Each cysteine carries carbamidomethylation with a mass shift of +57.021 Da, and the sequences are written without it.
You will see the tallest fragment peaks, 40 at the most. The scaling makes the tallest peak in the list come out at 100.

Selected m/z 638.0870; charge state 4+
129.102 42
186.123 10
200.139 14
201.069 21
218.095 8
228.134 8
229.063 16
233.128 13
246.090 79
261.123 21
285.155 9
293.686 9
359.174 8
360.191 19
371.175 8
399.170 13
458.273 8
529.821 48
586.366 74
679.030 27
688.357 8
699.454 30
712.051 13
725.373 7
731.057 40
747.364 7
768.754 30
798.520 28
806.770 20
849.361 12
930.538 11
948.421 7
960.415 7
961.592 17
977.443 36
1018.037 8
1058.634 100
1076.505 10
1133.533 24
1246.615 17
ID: MNLGVGAYRDDNGKPYVLPSVRK
Reliability: high
Mods: none | Calculated monoisotopic mass: 2548.3220 Da | Mass error: -1.2 ppm | Matched intensity: 78% | Backbone bonds with an ion: 9 of 22 | Neutral mass: 2548.319 Da | Residues the ladder does not order: G6-K14, P15-Y16, P19-K23
Peak identities:
129.102: y1-H2O
186.123: int GK
200.139: int NL-CO
218.095: a2
228.134: int NL
229.063: b2-NH3
233.128: int PY-CO
246.090: b2
261.123: int PY
285.155: int NLG
293.686: y5(2+)
359.174: b3
360.191: int PYV
399.170: b4-NH3
529.821: y9(2+)
586.366: y5
679.030: y18(3+)
699.454: y6
712.051: y19(3+)
731.057: y20(3+)
768.754: y21(3+)
798.520: y7
806.770: y22(3+)
1018.037: y18(2+)
1058.634: y9

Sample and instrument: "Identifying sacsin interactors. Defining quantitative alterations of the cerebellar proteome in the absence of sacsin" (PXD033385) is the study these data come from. Organisms in this study: Homo sapiens and Mus musculus. Sample conditions: strain: C57BL/6; material: cerebellum; genotype: Sacs knockout; extract: whole tissue lysate (8 M urea); method: Orbitrap Exploris 480. Digestion protease: trypsin. Fragmentation | HCD.